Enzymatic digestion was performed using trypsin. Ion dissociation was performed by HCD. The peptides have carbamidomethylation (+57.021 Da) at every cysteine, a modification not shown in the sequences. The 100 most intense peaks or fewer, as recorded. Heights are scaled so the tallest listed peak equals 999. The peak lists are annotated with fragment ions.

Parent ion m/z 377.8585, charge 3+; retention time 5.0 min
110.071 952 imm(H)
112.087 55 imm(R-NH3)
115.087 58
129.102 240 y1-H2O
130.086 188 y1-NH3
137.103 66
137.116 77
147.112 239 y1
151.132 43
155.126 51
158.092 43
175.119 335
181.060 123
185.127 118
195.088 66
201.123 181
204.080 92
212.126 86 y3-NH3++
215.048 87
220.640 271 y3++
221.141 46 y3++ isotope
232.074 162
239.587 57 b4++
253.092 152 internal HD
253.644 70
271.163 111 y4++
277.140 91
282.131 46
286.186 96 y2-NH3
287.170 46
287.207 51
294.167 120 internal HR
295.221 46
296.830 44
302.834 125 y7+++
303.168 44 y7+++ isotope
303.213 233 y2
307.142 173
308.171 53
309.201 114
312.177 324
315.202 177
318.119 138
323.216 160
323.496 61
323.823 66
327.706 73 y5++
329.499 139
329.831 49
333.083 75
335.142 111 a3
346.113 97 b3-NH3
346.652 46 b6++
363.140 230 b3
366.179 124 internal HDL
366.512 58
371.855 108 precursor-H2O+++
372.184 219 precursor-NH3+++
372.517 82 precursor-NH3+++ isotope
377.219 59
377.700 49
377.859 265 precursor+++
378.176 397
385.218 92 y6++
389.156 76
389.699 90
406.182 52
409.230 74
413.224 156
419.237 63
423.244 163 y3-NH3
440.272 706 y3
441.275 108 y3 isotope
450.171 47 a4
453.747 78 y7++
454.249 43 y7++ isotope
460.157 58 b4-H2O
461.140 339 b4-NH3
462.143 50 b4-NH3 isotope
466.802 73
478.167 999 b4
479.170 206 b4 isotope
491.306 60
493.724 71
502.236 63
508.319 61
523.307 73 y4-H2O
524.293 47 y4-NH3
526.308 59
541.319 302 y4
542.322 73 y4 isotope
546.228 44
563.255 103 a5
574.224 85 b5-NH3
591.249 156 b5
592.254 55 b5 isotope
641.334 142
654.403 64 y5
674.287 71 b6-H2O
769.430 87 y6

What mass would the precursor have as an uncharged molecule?
The expression (m/z − 1.00728) × 3 evaluates to 1130.554 Da.

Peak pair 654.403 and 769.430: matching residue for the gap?
With a residue mass of 115.027, aspartate (D) matches the gap of 115.027.

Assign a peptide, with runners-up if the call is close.
(-17.03)-QNHDLTHRK
Est. probability: 0.99